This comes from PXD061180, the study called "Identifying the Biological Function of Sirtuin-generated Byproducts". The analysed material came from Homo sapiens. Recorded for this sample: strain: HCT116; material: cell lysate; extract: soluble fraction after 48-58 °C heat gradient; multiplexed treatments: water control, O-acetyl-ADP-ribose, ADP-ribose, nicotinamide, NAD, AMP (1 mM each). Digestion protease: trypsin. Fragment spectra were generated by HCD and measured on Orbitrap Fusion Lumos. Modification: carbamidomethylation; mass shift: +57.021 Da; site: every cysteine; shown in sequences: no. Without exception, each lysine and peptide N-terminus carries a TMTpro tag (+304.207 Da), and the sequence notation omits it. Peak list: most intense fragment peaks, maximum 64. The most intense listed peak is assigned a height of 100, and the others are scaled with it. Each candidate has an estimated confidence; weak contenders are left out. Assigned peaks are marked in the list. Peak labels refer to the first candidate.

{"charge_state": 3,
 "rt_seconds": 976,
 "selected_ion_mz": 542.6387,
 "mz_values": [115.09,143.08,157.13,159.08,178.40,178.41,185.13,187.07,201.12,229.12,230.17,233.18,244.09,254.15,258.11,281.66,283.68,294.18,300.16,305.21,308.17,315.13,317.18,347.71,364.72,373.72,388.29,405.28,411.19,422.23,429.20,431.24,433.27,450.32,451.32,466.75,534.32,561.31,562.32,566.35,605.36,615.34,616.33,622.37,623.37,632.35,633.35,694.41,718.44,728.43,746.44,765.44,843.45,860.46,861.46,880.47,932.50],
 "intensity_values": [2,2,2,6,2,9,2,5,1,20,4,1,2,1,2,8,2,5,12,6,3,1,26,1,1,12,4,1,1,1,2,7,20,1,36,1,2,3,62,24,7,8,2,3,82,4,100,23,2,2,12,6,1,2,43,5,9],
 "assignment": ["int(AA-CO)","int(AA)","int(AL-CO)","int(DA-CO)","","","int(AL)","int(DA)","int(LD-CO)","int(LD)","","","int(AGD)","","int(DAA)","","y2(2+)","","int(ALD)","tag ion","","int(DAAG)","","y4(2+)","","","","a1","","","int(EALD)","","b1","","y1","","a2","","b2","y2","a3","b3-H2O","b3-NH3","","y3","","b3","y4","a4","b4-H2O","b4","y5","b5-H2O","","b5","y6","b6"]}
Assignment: QEALDAAGDK
Estimated confidence: 0.99
Calculated monoisotopic mass: 1624.8917 Da | Intensity explained: 84% | Cleavages seen: 9 of 9 | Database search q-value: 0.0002 | Precursor neutral mass: 1624.894 Da | Peptide ends: one end was not made by the enzyme